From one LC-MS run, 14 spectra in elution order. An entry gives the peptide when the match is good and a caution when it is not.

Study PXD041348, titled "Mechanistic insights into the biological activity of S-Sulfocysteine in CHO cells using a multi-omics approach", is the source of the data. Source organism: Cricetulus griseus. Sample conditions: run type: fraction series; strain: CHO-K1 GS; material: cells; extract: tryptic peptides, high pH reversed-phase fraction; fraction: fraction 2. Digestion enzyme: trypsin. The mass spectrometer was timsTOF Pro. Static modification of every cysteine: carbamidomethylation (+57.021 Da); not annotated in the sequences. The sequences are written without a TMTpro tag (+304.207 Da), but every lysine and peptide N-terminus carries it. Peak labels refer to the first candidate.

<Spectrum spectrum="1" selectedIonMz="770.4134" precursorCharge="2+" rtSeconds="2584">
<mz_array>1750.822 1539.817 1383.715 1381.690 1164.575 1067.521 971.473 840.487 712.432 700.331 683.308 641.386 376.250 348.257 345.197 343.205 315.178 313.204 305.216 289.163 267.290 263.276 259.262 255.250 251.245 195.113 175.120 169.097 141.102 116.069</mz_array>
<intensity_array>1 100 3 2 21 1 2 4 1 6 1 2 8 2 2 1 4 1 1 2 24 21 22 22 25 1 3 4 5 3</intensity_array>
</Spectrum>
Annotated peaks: 175.120 y1, 289.163 y3, 700.331 y7, 1067.521 y11, 1164.575 y12, 376.250 b1, 641.386 b4, 712.432 b5, 840.487 b6, 683.308 y7-NH3, 348.257 a1, 1539.817 p, 305.216 intact tag
Candidates:
1) APPAAQPAQDGGR, 0.99

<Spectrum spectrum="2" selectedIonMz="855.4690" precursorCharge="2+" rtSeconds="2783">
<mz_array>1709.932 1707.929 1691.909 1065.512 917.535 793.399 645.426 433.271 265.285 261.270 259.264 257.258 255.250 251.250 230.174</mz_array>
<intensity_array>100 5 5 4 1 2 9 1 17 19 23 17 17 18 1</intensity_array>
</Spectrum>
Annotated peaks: 645.426 y3, 917.535 y6, 433.271 b1, 793.399 b5, 1065.512 b8, 1709.932 p
Candidates:
1) QSSADGSQPPK, 0.90

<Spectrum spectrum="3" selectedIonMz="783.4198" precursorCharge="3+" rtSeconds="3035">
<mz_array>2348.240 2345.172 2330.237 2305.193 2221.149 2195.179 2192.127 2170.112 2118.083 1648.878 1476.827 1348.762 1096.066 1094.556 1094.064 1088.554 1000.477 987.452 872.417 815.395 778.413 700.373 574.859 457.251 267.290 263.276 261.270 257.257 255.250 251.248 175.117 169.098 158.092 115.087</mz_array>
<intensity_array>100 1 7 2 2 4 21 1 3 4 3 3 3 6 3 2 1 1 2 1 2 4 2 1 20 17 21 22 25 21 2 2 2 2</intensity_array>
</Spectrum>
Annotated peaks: 175.117 y1, 457.251 y5, 700.373 y8, 815.395 y9, 872.417 y10, 1000.477 y11, 1348.762 b7, 1476.827 b8, 1648.878 b10, 158.092 y1-NH3, 2348.240 p
Candidates:
1) KGPQEAEQGDTAAPAGGR, 0.90

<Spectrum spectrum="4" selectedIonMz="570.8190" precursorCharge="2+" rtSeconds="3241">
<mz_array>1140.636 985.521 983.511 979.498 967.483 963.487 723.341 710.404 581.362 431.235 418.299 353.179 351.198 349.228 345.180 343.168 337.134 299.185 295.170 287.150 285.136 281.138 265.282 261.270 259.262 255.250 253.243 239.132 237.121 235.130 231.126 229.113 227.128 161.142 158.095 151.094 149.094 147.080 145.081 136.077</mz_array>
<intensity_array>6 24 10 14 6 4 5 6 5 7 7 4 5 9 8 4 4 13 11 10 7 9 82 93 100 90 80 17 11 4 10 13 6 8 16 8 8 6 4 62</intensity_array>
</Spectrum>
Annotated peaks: 431.235 y4, 723.341 y6, 418.299 b1, 581.362 b2, 710.404 b3, 158.095 y1-NH3, 343.168 y3-NH3, 1140.636 p, 136.077 Y immonium
Candidates:
1) IYEANAR, 0.90

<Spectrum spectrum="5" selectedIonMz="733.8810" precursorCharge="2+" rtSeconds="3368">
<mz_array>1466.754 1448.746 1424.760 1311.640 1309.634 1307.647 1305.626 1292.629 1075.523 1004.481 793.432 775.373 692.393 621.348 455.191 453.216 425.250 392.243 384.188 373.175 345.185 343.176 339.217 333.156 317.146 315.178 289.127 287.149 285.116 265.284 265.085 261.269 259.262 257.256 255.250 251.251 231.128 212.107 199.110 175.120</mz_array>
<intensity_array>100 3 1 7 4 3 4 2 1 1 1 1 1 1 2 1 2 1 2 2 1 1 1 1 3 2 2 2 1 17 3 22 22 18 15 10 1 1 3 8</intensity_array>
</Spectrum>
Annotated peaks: 175.120 y1, 775.373 y6, 1004.481 y9, 1075.523 y10, 392.243 b1, 621.348 b4, 692.393 b5, 793.432 b6, 1292.629 b10, 384.188 y3-NH3, 1466.754 p
Candidates:
1) SASAATICPER, 0.90

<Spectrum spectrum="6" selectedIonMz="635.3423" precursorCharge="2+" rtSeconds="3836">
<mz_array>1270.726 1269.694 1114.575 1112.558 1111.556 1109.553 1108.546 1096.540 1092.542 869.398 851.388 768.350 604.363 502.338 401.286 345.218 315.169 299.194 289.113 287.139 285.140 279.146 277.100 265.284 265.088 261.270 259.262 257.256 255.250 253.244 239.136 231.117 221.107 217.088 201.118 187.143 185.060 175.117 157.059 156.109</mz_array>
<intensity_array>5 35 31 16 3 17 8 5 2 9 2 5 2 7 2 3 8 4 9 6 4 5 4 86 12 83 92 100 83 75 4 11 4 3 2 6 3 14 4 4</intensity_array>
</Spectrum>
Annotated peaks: 175.117 y1, 401.286 y3, 502.338 y4, 768.350 b4, 869.398 b5, 851.388 b5-H2O
Candidates:
1) SCSETLLR, 0.90

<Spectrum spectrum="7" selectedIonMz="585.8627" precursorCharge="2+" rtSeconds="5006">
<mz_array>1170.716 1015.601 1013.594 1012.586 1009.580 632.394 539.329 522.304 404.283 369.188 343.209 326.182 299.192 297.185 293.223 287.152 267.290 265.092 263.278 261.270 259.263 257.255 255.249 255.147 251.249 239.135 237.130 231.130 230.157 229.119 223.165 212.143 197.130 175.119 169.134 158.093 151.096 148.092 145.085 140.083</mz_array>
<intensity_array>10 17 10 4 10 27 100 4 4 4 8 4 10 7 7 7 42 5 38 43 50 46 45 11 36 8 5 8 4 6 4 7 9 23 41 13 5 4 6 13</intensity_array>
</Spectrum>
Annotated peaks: 175.119 y1, 343.209 y3, 539.329 y5, 404.283 b1, 632.394 b3, 158.093 y1-NH3, 255.147 y2-NH3, 326.182 y3-NH3, 522.304 y5-NH3, 1170.716 p
Candidates:
1) VIDPVAPR, 0.98

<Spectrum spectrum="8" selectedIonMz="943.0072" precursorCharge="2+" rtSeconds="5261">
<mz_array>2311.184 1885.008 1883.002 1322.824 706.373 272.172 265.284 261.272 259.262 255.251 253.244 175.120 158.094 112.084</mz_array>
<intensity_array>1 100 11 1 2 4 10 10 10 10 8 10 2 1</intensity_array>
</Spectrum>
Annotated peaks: 175.120 y1, 272.172 y2, 706.373 b4, 158.094 y1-NH3, 1885.008 p
Candidates:
1) ETGNPGGQLVLAGDPR, 0.60

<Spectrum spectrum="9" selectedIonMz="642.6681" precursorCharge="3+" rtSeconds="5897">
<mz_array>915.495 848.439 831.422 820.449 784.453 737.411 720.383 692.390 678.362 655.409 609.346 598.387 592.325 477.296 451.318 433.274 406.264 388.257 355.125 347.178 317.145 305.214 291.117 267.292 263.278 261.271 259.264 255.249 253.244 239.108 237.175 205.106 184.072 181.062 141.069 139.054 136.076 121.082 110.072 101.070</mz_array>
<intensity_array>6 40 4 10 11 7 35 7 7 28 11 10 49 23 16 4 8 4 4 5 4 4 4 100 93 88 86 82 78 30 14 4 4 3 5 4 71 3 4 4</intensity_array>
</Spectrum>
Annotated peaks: 451.318 y1, 598.387 y2, 655.409 y3, 784.453 y4, 915.495 y5, 406.264 b1, 477.296 b2, 592.325 b3, 720.383 b4, 848.439 b5, 831.422 b5-NH3, 692.390 a4, 820.449 a5, 101.070 Q immonium, 136.076 Y immonium, 305.214 intact tag
Candidates:
1) TADQQYMEGFK, 0.99

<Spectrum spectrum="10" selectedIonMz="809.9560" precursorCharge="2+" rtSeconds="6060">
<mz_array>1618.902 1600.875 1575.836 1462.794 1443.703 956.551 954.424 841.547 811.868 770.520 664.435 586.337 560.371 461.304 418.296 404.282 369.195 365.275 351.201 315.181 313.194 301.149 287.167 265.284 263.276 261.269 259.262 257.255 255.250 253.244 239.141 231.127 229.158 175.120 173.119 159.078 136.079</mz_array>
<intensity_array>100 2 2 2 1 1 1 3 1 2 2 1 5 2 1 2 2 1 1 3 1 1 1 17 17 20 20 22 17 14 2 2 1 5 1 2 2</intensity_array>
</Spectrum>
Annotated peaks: 175.120 y1, 418.296 b1, 1618.902 p
Candidates:
1) LLAEQAGSLAGER, 0.60
2) LAARRDEEAQR, 0.05
The evidence is split between these peptides.

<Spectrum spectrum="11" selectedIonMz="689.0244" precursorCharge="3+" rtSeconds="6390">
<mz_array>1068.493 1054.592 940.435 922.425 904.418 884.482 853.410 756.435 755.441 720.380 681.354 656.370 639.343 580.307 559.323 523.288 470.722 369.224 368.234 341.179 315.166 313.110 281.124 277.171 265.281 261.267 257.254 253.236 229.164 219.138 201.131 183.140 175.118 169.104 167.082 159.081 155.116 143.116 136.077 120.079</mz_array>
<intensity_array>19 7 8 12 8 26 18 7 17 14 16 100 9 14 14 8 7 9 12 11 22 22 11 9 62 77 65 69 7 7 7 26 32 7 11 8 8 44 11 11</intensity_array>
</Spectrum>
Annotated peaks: 175.118 y1, 559.323 y5, 656.370 y6, 755.441 y7, 884.482 y8, 1054.592 y10, 523.288 b2, 580.307 b3, 681.354 b4, 853.410 b6, 940.435 b7, 1068.493 b9, 368.234 y3-NH3, 639.343 y6-NH3, 369.224 y7-H2O^2, 922.425 b7-H2O
Candidates:
1) SMGTGDSAGLEVPSSPLR, 0.99

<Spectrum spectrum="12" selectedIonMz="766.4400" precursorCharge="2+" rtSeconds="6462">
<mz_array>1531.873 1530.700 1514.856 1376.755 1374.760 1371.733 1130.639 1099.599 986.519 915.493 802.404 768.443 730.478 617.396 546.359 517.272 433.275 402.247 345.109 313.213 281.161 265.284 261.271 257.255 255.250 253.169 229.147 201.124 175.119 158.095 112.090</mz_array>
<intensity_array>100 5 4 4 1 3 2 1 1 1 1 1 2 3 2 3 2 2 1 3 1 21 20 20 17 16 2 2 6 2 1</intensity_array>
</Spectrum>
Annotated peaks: 175.119 y1, 402.247 y3, 517.272 y4, 802.404 y7, 915.493 y8, 986.519 y9, 1099.599 y10, 433.275 b1, 546.359 b2, 617.396 b3, 730.478 b4, 1130.639 b8, 158.095 y1-NH3, 1531.873 p
Candidates:
1) QLAIIGDDINR, 0.90

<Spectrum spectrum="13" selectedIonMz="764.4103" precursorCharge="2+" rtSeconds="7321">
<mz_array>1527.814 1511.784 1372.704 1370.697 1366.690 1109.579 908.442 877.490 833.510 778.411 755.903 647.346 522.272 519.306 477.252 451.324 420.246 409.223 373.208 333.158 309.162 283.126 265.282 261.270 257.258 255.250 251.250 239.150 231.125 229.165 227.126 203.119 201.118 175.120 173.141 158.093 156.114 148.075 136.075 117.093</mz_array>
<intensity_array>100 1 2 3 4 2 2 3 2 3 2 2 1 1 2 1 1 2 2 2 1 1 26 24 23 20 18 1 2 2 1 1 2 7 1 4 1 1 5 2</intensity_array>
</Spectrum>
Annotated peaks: 175.120 y1, 409.223 y3, 420.246 b1, 519.306 b2, 778.411 b4, 877.490 b5, 158.093 y1-NH3, 755.903 p-NH3^2, 136.075 Y immonium
Candidates:
1) DVQMVLEYAR, 0.90

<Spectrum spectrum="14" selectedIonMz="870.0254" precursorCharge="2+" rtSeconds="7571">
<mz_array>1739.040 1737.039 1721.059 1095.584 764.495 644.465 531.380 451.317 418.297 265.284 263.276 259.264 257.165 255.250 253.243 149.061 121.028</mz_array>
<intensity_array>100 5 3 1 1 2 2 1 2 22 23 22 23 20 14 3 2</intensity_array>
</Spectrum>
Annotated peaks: 451.317 y1, 1095.584 y7, 418.297 b1, 531.380 b2, 644.465 b3, 1739.040 p
Candidates:
1) LLLSEDEIAK, 0.90